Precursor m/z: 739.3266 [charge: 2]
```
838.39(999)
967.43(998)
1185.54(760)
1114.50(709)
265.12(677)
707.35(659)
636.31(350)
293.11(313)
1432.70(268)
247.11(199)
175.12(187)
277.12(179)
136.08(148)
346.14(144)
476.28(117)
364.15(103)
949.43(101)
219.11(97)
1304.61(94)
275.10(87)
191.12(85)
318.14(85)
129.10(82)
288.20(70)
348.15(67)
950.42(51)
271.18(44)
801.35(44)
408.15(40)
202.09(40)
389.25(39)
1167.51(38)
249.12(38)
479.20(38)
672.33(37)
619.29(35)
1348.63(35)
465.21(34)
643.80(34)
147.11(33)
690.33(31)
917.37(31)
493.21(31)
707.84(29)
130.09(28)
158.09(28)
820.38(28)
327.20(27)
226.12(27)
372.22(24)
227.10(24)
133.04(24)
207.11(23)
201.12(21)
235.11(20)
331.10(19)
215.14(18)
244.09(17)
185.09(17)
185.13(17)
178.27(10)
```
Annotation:
y1: 175.12
y2: 288.20
y3: 389.25
y4: 476.28
y5: 636.31
y6: 707.35
y7: 838.39
y8: 967.43
y9: 1114.50
y10: 1185.54
b2: 293.11
b3: 364.15
y1-NH3: 158.09
y2-NH3: 271.18
y3-NH3: 372.22
y5-NH3: 619.29
y6-NH3: 690.33
y7-H2O: 820.38
y8-H2O: 949.43
b2-H2O: 275.10
b3-H2O: 346.14
b4-H2O: 493.21
a2: 265.12
int(AF-CO): 191.12
int(YA-CO): 207.11
int(TI): 215.14
int(AF): 219.11
int(YA): 235.11
int(FE-CO): 249.12
int(FE): 277.12
int(AFE): 348.15
int(AFEM): 479.20
imm(C(cam)): 133.04
imm(Y): 136.08
Candidate: EYAFEMAC(+57.02)STIR, 0.99
Mods: carbamidomethylation on C8
Calculated mass: 1476.6377 Da
Explained intensity: 84%
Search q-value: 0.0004
Neutral mass: 1476.639 Da
Order not fixed by the main ion series: E1-Y2

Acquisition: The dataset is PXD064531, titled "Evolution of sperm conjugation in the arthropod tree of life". Experimental condition: organism: Lepyronia quadrangularis; material: spermatostyles (pooled from several males); extract: SDS-PAGE gel slice, in-gel tryptic digest; fraction: gel slice 2. Digestion was done with trypsin. Tandem mass spectra were obtained on Orbitrap Fusion Lumos.